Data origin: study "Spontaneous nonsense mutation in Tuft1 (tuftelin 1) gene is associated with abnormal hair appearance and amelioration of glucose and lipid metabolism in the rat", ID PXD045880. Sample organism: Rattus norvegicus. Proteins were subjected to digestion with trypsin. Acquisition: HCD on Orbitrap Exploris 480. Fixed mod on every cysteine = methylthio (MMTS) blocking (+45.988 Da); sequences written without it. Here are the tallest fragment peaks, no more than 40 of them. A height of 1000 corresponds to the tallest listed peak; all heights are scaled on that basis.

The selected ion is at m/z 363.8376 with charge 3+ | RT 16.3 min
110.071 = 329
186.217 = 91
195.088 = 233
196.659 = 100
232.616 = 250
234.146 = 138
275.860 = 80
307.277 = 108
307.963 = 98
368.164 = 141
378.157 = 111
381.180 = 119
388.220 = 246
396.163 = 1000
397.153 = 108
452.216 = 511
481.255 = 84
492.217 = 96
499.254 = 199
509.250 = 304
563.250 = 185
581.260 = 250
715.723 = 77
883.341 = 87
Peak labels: 234.146 y2 +SK, 381.180 y3 +M[Oxidation], 452.216 y4 +A, 581.260 y5 +E, 195.088 b2 +HG, 396.163 b4 +SN, 509.250 b5 +L, 388.220 y4-CH4SO, 563.250 y5-H2O, 378.157 b4-H2O, 492.217 b5-NH3, 481.255 a5, 110.071 immonium H
Best candidate: HGSNLEAM[Oxidation]SK
P(correct): 0.99
Formula: C43H72N14O17S
Explained intensity: 73%
Cleavages seen: 6 of 9
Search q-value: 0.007
Neutral mass: 1088.491 Da